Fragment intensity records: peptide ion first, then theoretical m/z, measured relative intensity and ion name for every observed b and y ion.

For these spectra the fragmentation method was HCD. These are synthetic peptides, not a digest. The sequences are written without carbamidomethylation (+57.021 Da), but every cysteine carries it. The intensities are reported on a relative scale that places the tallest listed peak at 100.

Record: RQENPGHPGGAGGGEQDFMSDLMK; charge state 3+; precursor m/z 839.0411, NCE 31
	Mz=147.113; RelativeIntensity=50; id=y1
	Mz=278.153; RelativeIntensity=14; id=y2
	Mz=297.152; RelativeIntensity=6; id=y5++
	Mz=313.156; RelativeIntensity=11; id=b5++
	Mz=391.237; RelativeIntensity=8; id=y3
	Mz=410.196; RelativeIntensity=7; id=b7++
	Mz=414.210; RelativeIntensity=10; id=b3
	Mz=506.264; RelativeIntensity=9; id=y4
	Mz=515.744; RelativeIntensity=11; id=b10++
	Mz=528.253; RelativeIntensity=21; id=b4
	Mz=551.263; RelativeIntensity=29; id=b11++
	Mz=593.296; RelativeIntensity=9; id=y5
	Mz=608.284; RelativeIntensity=16; id=b13++
	Mz=682.327; RelativeIntensity=32; id=b6
	Mz=724.337; RelativeIntensity=7; id=y6
	Mz=765.346; RelativeIntensity=15; id=b16++
	Mz=819.386; RelativeIntensity=100; id=b7
	Mz=822.859; RelativeIntensity=22; id=b17++
	Mz=848.869; RelativeIntensity=38; id=y17++
	Mz=871.405; RelativeIntensity=4; id=y7
	Mz=896.393; RelativeIntensity=23; id=b18++
	Mz=986.432; RelativeIntensity=4; id=y8
	Mz=1005.430; RelativeIntensity=11; id=b20++
	Mz=1030.481; RelativeIntensity=7; id=b10
	Mz=1051.457; RelativeIntensity=6; id=y21++
	Mz=1062.943; RelativeIntensity=15; id=b21++
	Mz=1101.518; RelativeIntensity=1; id=b11
	Mz=1114.491; RelativeIntensity=4; id=y9
	Mz=1115.978; RelativeIntensity=2; id=y22++
	Mz=1119.485; RelativeIntensity=6; id=b22++
	Mz=1185.005; RelativeIntensity=4; id=b23++
	Mz=1215.561; RelativeIntensity=6; id=b13
	Mz=1243.533; RelativeIntensity=2; id=y10
	Mz=1272.583; RelativeIntensity=2; id=b14
	Mz=1414.598; RelativeIntensity=6; id=y13
	Mz=1542.656; RelativeIntensity=2; id=y15
	Mz=1599.678; RelativeIntensity=1; id=y16
	Mz=1696.731; RelativeIntensity=7; id=y17

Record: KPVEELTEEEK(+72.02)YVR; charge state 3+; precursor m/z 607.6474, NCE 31
	Mz=175.119; RelativeIntensity=100; id=y1
	Mz=226.155; RelativeIntensity=9; id=b2
	Mz=274.187; RelativeIntensity=40; id=y2
	Mz=292.158; RelativeIntensity=2; id=b5++
	Mz=319.187; RelativeIntensity=13; id=y4++
	Mz=325.223; RelativeIntensity=5; id=b3
	Mz=383.708; RelativeIntensity=6; id=y5++
	Mz=399.224; RelativeIntensity=9; id=b7++
	Mz=437.251; RelativeIntensity=68; id=y3
	Mz=454.266; RelativeIntensity=11; id=b4
	Mz=463.745; RelativeIntensity=3; id=b8++
	Mz=563.275; RelativeIntensity=11; id=y8++
	Mz=583.309; RelativeIntensity=29; id=b5
	Mz=637.367; RelativeIntensity=64; id=y4
	Mz=692.846; RelativeIntensity=3; id=b11++
	Mz=696.393; RelativeIntensity=36; id=b6
	Mz=766.409; RelativeIntensity=74; id=y5
	Mz=774.377; RelativeIntensity=2; id=b12++
	Mz=797.440; RelativeIntensity=27; id=b7
	Mz=895.452; RelativeIntensity=43; id=y6
	Mz=926.483; RelativeIntensity=25; id=b8
	Mz=1024.495; RelativeIntensity=24; id=y7
	Mz=1055.526; RelativeIntensity=5; id=b9
	Mz=1125.542; RelativeIntensity=6; id=y8
	Mz=1184.568; RelativeIntensity=12; id=b10
	Mz=1367.669; RelativeIntensity=2; id=y10
	Mz=1384.684; RelativeIntensity=2; id=b11

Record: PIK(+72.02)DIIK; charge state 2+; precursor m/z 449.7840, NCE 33
	Mz=147.113; RelativeIntensity=100; id=y1
	Mz=211.144; RelativeIntensity=12; id=b2
	Mz=260.197; RelativeIntensity=26; id=y2
	Mz=373.281; RelativeIntensity=14; id=y3
	Mz=401.258; RelativeIntensity=11; id=y6++
	Mz=488.308; RelativeIntensity=15; id=y4
	Mz=688.424; RelativeIntensity=91; id=y5
	Mz=801.508; RelativeIntensity=32; id=y6

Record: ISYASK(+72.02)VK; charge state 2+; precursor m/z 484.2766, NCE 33
	Mz=147.113; RelativeIntensity=61; id=y1
	Mz=201.123; RelativeIntensity=36; id=b2
	Mz=246.181; RelativeIntensity=12; id=y2
	Mz=364.187; RelativeIntensity=14; id=b3
	Mz=384.219; RelativeIntensity=2; id=y6++
	Mz=435.224; RelativeIntensity=1; id=b4
	Mz=446.297; RelativeIntensity=15; id=y3
	Mz=522.256; RelativeIntensity=7; id=b5
	Mz=533.329; RelativeIntensity=44; id=y4
	Mz=604.366; RelativeIntensity=59; id=y5
	Mz=767.430; RelativeIntensity=72; id=y6
	Mz=854.462; RelativeIntensity=100; id=y7

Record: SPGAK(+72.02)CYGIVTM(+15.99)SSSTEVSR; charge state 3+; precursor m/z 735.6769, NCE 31
	Mz=175.119; RelativeIntensity=76; id=y1
	Mz=185.092; RelativeIntensity=23; id=b2
	Mz=242.114; RelativeIntensity=9; id=b3
	Mz=262.151; RelativeIntensity=10; id=y2
	Mz=313.151; RelativeIntensity=48; id=b4
	Mz=361.219; RelativeIntensity=10; id=y3
	Mz=418.684; RelativeIntensity=7; id=b7++
	Mz=500.224; RelativeIntensity=3; id=y9++
	Mz=513.267; RelativeIntensity=8; id=b5
	Mz=550.748; RelativeIntensity=19; id=y10++
	Mz=591.310; RelativeIntensity=31; id=y5
	Mz=673.297; RelativeIntensity=2; id=b6
	Mz=678.342; RelativeIntensity=47; id=y6
	Mz=685.335; RelativeIntensity=1; id=y13++
	Mz=765.374; RelativeIntensity=46; id=y7
	Mz=852.406; RelativeIntensity=100; id=y8
	Mz=893.382; RelativeIntensity=10; id=b8
	Mz=922.906; RelativeIntensity=25; id=b17++
	Mz=999.441; RelativeIntensity=31; id=y9
	Mz=1100.489; RelativeIntensity=42; id=y10
	Mz=1105.535; RelativeIntensity=4; id=b10
	Mz=1199.557; RelativeIntensity=7; id=y11

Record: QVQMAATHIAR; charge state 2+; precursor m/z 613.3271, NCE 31
	Mz=175.119; RelativeIntensity=100; id=y1
	Mz=228.134; RelativeIntensity=4; id=b2
	Mz=246.156; RelativeIntensity=5; id=y2
	Mz=299.177; RelativeIntensity=3; id=y5++
	Mz=334.696; RelativeIntensity=1; id=y6++
	Mz=356.193; RelativeIntensity=3; id=b3
	Mz=359.240; RelativeIntensity=2; id=y3
	Mz=370.214; RelativeIntensity=3; id=y7++
	Mz=490.753; RelativeIntensity=2; id=b9++
	Mz=496.299; RelativeIntensity=3; id=y4
	Mz=629.308; RelativeIntensity=1; id=b6
	Mz=668.384; RelativeIntensity=4; id=y6
	Mz=739.421; RelativeIntensity=5; id=y7
	Mz=870.461; RelativeIntensity=3; id=y8
	Mz=998.520; RelativeIntensity=2; id=y9
	Mz=1097.588; RelativeIntensity=1; id=y10